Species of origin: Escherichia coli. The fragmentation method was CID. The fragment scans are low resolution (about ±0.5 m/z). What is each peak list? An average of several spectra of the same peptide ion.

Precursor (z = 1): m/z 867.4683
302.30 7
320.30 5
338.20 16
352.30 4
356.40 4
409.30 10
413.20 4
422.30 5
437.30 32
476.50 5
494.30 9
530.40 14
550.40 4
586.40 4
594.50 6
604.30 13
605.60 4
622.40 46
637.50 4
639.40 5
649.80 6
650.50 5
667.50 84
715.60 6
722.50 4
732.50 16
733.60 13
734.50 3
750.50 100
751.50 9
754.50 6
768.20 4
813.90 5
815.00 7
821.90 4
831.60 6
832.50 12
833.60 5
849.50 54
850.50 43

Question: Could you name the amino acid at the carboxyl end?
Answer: V (valine).

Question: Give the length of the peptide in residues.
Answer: 8 amino acid residues.

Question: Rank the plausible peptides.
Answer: LSHVGQQV
Estimated confidence: 99%
Other contenders: none

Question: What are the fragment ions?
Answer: 338.20: b3, 409.30: a4, 437.30: b4, 494.30: b5, 530.40: y5, 604.30: b6-H2O, 622.40: b6, 667.50: y6, 732.50: b7-H2O, 750.50: b7, 751.50: b7+i, 754.50: y7, 849.50: parent-H2O

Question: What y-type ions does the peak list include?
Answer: y5, y6 and y7.

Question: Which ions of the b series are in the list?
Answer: b3, b4, b5, b6 and b7.

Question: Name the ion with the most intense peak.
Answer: The annotation at m/z 750.50 is b7, which stands for the first 7 residues (LSHVGQQ), charge 1+.